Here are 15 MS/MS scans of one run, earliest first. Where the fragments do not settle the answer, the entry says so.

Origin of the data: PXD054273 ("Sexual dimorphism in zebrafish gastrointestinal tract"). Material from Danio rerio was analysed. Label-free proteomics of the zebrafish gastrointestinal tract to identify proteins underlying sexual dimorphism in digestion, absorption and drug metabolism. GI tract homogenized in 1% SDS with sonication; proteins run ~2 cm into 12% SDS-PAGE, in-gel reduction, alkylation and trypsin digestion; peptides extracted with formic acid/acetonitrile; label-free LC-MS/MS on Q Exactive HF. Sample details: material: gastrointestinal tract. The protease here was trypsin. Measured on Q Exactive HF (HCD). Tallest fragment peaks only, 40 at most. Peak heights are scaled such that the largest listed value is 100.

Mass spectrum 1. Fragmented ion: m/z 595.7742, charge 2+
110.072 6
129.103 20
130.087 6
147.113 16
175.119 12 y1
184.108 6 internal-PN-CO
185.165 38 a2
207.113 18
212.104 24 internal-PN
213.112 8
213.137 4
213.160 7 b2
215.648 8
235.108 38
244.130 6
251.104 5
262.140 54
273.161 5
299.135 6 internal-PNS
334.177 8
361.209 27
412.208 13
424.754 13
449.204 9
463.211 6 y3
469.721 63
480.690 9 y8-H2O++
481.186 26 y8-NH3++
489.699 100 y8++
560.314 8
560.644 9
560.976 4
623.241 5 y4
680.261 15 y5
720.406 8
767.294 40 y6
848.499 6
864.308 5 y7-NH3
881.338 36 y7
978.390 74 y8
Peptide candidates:
* VIPNSGC[Carbamidomethyl]QC[Carbamidomethyl]R (prob. 99%)
Share of listed intensity explained: 53%
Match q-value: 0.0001
Taxon: Danio rerio
Neutral mass: 1189.534 Da

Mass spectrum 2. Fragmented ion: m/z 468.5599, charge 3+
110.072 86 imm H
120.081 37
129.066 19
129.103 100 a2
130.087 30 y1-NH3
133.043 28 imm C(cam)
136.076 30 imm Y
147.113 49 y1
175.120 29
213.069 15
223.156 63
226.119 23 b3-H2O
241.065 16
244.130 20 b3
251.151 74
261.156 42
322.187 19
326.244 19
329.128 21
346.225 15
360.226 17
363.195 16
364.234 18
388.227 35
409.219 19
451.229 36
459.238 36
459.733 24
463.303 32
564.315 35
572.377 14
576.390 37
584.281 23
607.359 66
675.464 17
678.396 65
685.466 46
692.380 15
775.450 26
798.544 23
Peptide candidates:
* GVSPYHVVEEC[Carbamidomethyl]K (prob. 60%)
Neutral mass: 1402.658 Da
Probably co-isolated: HLIVLVNK (2+), giving 251.151: b2 | 261.156: y2 | 360.226: y3 | 364.234: b3 | 463.303: b4 | 572.377: y5 | 576.390: b5 | 798.544: y7

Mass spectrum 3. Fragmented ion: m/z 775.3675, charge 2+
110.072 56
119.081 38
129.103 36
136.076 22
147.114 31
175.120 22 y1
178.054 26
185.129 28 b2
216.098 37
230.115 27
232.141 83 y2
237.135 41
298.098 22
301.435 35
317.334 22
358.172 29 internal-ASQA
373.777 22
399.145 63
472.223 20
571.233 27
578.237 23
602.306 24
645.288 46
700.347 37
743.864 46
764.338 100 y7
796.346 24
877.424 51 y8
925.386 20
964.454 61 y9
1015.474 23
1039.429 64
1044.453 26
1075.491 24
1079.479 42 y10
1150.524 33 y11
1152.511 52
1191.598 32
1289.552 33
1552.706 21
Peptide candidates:
* IASQADSIGQEAM[Oxidation]GR (prob. 99%)
Share of listed intensity explained: 31%
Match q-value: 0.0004
Taxon: Danio rerio
Neutral mass: 1548.720 Da

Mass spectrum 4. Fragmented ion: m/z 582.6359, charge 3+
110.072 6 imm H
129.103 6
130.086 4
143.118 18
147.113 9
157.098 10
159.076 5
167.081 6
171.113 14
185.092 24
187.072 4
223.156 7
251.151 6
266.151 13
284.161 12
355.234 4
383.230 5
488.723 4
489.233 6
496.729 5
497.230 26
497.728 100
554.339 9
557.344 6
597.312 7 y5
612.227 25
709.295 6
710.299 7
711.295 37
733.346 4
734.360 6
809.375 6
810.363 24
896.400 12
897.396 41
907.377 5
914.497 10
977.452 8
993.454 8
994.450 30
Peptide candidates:
* GSIPEHITNLSPSHTR (prob. 60%)
Neutral mass: 1744.886 Da

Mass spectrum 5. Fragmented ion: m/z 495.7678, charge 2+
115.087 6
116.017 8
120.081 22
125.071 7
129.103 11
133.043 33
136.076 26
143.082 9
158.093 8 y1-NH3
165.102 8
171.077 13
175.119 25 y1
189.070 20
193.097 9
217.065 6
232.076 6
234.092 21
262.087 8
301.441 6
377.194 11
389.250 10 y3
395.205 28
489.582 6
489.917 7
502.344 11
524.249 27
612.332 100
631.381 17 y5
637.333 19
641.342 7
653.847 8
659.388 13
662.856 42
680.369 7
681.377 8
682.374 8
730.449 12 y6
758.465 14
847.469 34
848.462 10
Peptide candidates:
* EMVEIITR (prob. 90%)
Share of listed intensity explained: 11%
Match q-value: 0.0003
Taxon: Danio rerio
Neutral mass: 989.521 Da

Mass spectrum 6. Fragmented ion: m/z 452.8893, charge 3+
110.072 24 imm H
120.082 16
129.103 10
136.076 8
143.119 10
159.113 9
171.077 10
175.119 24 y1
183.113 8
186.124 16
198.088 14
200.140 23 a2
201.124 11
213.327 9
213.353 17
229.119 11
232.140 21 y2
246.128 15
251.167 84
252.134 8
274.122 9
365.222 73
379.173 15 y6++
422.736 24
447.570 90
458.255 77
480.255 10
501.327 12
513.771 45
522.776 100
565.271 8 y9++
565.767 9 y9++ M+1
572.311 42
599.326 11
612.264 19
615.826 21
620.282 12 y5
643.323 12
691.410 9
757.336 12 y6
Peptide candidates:
* NIC[Carbamidomethyl]IVHC[Carbamidomethyl]LDGR (prob. 90%)
Share of listed intensity explained: 15%
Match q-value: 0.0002
Taxon: Danio rerio
Neutral mass: 1355.646 Da

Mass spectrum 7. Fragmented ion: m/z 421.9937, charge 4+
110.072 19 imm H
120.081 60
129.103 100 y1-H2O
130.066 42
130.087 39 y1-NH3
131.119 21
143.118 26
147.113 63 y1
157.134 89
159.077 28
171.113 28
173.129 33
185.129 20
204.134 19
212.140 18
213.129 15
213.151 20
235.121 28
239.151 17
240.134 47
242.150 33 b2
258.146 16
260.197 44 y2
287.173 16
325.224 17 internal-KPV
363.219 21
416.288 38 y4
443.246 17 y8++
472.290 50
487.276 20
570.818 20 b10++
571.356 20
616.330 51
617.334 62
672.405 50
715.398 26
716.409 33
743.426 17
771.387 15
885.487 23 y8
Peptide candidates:
* LQKPVPHPGWEGVLK (prob. 90%)
Share of listed intensity explained: 31%
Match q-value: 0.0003
Taxon: Danio rerio
Neutral mass: 1683.946 Da

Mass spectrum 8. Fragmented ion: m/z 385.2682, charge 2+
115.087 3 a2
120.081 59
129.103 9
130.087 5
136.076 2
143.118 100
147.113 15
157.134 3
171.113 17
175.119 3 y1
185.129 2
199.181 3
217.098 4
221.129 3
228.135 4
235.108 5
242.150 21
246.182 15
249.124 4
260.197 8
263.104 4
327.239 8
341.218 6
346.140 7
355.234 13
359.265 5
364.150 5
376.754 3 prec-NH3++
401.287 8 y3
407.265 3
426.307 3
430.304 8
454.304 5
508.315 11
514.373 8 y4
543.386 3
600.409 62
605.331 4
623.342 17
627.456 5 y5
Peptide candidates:
* AALIIIR (prob. 90%)
Share of listed intensity explained: 6%
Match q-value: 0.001
Taxon: Danio rerio
Neutral mass: 768.522 Da

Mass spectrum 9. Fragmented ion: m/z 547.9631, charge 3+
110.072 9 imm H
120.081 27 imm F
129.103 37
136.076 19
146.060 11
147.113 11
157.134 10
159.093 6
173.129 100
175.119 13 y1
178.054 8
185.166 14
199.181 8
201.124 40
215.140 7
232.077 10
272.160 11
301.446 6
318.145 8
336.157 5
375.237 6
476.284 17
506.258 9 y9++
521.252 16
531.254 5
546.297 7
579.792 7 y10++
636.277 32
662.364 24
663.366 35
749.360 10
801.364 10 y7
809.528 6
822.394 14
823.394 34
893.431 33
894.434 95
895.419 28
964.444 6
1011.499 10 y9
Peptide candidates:
* LKEIFPIAMTHADR (prob. 90%)
Share of listed intensity explained: 11%
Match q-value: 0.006
Neutral mass: 1640.867 Da

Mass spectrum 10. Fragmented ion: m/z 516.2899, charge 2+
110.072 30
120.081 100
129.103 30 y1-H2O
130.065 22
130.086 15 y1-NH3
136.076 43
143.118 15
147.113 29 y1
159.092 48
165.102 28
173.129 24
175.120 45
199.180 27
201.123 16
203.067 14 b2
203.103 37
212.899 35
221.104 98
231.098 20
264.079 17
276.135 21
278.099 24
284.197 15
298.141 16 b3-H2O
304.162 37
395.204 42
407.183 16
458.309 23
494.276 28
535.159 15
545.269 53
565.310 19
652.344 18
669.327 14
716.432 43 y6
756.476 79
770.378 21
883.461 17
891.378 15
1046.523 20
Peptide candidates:
* DSLSQILQK (prob. 90%)
Share of listed intensity explained: 12%
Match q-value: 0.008
Taxon: Danio rerio
Neutral mass: 1030.565 Da
Probably co-isolated: TELC[Carbamidomethyl]YLTHIDER (3+), giving 175.120: y1 | 231.098: b2 | 304.162: y2 | 669.327: y5 | 770.378: y6 | 883.461: y7 | 1046.523: y8

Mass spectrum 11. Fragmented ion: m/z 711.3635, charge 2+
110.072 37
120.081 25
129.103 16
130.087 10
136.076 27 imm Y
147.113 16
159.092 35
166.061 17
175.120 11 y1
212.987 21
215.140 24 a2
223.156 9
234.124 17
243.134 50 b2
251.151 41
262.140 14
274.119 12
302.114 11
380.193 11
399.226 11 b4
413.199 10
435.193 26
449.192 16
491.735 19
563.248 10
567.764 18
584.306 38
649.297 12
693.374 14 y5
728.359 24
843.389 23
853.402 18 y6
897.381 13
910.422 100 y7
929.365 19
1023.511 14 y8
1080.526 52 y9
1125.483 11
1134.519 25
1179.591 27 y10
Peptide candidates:
* LEVGIGC[Carbamidomethyl]YQVQR (prob. 99%)
Share of listed intensity explained: 39%
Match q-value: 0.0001
Taxon: Danio rerio
Neutral mass: 1420.712 Da

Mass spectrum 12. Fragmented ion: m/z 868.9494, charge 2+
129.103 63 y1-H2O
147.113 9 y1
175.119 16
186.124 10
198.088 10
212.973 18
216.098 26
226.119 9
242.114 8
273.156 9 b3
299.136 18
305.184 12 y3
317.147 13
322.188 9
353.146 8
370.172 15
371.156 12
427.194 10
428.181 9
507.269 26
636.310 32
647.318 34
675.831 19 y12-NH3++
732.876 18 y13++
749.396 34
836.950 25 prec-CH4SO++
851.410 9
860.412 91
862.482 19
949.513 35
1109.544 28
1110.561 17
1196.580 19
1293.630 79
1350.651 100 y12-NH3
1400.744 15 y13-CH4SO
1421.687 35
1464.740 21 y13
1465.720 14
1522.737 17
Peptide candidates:
* SGKPQELLDM[Oxidation]FGISAK (prob. 60%)
Neutral mass: 1735.884 Da
Probably co-isolated: QSTAGPSC[Carbamidomethyl]SLLENAFR (2+), giving 175.119: y1 | 216.098: b2 | 317.147: b3 | 322.188: y2 | 507.269: y4 | 636.310: y5 | 749.396: y6 | 862.482: y7 | 949.513: y8 | 1109.544: y9 | 1196.580: y10 | 1293.630: y11 | 1421.687: y13 | 1522.737: y14

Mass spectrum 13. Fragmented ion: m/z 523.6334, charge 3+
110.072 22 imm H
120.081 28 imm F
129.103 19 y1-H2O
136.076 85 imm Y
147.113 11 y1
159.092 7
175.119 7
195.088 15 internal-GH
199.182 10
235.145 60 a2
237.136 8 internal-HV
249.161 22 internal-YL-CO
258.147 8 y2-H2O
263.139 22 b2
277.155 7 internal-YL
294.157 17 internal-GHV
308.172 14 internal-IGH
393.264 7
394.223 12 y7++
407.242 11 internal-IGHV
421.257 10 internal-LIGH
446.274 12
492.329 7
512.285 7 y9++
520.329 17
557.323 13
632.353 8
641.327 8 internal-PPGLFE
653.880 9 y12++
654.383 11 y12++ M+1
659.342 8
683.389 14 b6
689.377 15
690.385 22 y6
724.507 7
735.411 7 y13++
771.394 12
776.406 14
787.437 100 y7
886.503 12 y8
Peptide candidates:
* VYLIGHVPPGLFEK (prob. 99%)
Share of listed intensity explained: 79%
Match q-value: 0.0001
Taxon: Danio rerio
Neutral mass: 1567.878 Da

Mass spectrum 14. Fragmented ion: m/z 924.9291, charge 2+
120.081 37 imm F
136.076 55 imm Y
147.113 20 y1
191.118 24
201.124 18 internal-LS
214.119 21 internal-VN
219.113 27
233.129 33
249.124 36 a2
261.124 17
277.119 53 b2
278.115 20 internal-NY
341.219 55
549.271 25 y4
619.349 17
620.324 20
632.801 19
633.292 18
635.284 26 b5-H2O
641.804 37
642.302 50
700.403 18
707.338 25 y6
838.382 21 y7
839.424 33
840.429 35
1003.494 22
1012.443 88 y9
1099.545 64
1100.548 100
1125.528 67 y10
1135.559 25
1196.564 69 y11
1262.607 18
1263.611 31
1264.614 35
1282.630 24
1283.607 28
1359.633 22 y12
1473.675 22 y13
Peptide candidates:
* EFVNYALSSMSAC[Carbamidomethyl]IEK (prob. 99%)
Share of listed intensity explained: 45%
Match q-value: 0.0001
Taxon: Danio rerio
Neutral mass: 1847.844 Da

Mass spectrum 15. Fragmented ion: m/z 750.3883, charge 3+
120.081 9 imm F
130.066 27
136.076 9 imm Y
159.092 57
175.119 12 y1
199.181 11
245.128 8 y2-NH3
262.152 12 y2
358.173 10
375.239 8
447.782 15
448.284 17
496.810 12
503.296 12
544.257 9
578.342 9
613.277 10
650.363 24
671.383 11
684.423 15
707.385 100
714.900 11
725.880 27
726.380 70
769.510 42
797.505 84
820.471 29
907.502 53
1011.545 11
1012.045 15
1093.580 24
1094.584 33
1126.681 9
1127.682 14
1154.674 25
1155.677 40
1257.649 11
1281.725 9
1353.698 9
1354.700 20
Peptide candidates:
* AIVEHELLHALGFYHEQSR (prob. 60%)
Neutral mass: 2248.143 Da
Probably co-isolated: LIGRPFIPPYWSLGFQISR (3+), giving 503.296: y4 | 650.363: y5 | 684.423: b6 | 707.385: y6 | 797.505: b7 | 820.471: y7 | 907.502: y8 | 1093.580: y9 | 1154.674: b10 | 1353.698: y11